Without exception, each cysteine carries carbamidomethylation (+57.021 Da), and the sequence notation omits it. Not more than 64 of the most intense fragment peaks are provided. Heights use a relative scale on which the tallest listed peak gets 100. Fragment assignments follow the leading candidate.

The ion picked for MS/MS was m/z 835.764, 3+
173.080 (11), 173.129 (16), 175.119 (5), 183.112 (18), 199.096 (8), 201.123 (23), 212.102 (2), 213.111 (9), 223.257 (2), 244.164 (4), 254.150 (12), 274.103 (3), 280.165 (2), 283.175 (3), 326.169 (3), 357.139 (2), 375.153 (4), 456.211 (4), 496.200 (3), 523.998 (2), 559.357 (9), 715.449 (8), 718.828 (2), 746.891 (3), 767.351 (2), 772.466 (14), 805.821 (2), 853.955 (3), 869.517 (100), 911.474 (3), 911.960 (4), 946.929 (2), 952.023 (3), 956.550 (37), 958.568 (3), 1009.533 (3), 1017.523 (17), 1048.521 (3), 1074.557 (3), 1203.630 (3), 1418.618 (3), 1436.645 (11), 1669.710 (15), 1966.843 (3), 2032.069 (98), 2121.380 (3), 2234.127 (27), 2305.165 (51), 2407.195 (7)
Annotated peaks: 173.129 a2, 175.119 y1, 183.112 b2-18, 201.123 b2, 212.102 int(PGG), 244.164 a3, 254.150 b3-18, 274.103 int(ASD), 326.169 int(DPL), 375.153 int(TASD), 456.211 b5-18, 559.357 y5, 715.449 y7, 746.891 y16(2+), 772.466 y8, 853.955 y18(2+), 869.517 y9, 911.474 y19(2+), 956.550 y10, 1436.645 b15, 2032.069 y21, 2234.127 y23, 2305.165 y24
Peptide: VTASDPLDTLGSEGALSPGGVASLLR plus a sodium ion in place of a proton (+21.982 Da), site not determined (confidence 90%)
Observed mass: 2504.270 Da

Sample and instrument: Taxonomy: Homo sapiens. The enzyme used for digestion was trypsin. Mass spectrometer used: Q Exactive. Where isotope peaks gave a fragment's charge, it was converted to its singly charged m/z.